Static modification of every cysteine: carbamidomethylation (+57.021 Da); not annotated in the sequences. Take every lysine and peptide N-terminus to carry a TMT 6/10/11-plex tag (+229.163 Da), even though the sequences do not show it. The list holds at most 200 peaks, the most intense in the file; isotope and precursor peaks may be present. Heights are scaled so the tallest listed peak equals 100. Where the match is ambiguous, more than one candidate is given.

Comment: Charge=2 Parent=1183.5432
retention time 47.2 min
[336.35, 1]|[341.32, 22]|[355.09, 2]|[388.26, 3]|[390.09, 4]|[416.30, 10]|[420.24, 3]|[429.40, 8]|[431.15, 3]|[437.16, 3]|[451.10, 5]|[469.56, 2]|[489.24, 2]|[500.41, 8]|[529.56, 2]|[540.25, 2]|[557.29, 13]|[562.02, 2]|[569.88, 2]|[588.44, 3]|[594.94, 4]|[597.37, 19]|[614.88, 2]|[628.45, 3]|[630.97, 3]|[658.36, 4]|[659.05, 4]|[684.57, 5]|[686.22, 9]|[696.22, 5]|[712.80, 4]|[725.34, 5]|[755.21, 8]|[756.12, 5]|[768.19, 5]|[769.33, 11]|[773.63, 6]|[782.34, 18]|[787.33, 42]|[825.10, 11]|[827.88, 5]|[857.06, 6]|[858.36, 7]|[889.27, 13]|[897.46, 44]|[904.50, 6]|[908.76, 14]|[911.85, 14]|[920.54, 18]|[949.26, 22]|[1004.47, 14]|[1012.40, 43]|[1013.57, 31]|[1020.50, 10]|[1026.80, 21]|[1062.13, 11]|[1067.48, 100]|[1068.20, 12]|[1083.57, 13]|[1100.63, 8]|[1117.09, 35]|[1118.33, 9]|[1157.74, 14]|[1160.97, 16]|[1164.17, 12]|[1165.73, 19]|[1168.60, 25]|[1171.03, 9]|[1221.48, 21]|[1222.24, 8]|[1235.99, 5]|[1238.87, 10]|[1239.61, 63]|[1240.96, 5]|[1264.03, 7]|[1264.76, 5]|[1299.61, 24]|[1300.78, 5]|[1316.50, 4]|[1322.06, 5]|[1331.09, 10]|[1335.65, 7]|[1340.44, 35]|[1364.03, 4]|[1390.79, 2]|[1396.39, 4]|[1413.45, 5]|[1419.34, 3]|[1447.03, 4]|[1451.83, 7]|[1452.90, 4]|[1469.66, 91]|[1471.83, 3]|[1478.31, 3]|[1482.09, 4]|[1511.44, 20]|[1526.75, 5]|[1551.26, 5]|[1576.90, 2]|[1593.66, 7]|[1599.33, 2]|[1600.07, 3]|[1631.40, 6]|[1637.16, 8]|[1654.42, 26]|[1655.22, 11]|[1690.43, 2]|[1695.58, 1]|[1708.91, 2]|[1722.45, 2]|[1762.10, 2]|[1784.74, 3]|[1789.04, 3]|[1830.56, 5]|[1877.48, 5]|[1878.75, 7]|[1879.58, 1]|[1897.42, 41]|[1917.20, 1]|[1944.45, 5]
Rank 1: SVLEDFFTATEGQY(+79.97)QPQP [high, 99%]
Chemical formula: C101[13C]4H154N22[15N]O37P; Calculated mass: 2365.0718 Da; Intensity explained: 37%; Source protein: Tyrosine-protein kinase Lck (LCK, P06239); Organism: Homo sapiens; Neutral mass: 2365.072 Da; Stretches of unproven order: S1-V2, L3-E4, Q13-Q15, P16-P18
Labelled peaks:
341.32  y(3)
388.26  a(2)
416.30  b(2)
658.36  b(4)
755.21  b(5)-18
756.12  b(5)-18 isotope
897.46  y(7)
920.54  b(6)
1067.48  b(7)
1168.60  b(8)
1221.48  b(9)-18
1239.61  b(9)
1299.61  y(11)
1300.78  y(11) isotope
1340.44  b(10)
1451.83  b(11)-18
1452.90  b(11)-18 isotope
1469.66  b(11)
1526.75  b(12)
1593.66  y(13)

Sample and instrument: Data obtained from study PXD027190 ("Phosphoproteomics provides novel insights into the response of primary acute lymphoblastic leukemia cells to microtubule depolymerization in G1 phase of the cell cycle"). Source species: Homo sapiens. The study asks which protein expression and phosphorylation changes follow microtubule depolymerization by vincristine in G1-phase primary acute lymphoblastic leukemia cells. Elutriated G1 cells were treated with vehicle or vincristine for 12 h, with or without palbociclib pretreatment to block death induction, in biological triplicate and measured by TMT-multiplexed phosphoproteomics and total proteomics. For digestion, trypsin was used. Recorded on Orbitrap Fusion Lumos. Expect fragment mass errors of up to 0.5 m/z.